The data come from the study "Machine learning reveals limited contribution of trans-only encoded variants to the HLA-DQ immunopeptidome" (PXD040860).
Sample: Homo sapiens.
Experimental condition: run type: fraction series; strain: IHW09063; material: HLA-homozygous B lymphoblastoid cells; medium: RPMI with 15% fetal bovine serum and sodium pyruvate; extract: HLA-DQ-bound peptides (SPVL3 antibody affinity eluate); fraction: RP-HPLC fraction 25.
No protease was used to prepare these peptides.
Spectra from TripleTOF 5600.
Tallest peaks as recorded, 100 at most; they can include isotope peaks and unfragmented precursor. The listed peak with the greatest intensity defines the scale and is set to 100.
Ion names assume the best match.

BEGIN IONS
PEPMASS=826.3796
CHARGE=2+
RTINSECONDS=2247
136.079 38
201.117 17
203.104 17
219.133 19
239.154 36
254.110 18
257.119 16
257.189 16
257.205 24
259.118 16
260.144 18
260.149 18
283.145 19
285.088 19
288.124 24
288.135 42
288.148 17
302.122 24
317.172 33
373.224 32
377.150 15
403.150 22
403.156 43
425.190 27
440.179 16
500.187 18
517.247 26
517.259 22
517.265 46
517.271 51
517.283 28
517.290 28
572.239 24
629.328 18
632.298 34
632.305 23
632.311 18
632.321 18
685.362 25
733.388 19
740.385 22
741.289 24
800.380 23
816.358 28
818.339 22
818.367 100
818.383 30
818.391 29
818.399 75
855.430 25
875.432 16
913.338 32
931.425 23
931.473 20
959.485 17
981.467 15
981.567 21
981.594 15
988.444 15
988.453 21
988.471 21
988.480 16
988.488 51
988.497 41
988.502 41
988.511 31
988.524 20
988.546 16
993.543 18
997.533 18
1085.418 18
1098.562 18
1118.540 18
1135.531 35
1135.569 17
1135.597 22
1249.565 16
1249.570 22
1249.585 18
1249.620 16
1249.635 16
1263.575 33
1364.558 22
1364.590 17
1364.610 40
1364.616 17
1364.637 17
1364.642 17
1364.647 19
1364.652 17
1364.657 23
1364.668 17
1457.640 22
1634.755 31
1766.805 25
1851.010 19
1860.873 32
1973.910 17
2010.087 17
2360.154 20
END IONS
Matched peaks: [(260.144, "a2"), (288.135, "b2"), (403.156, "b3"), (500.187, "b4-NH3"), (517.271, "y4"), (632.298, "y5"), (800.380, "y6-H2O"), (816.358, "b7-H2O"), (818.383, "y6"), (931.473, "y7"), (988.488, "y8"), (1118.540, "y9-NH3"), (1135.531, "b9"), (1135.569, "y9"), (1249.565, "b10"), (1249.585, "y10"), (1364.616, "y11")]
Candidate: TWDNFGIWDNRID
Confidence in the match: secure
Chemical formula: C75H102N20O23; Error: +1.2 ppm; Cleavages seen: 9 of 12; From protein: Protein phosphatase Mn(2+)-dependent 1K (PPM1K, Q8N3J5); Position in protein: 60-72; Stretches of unproven order: T1-W2, R11-D13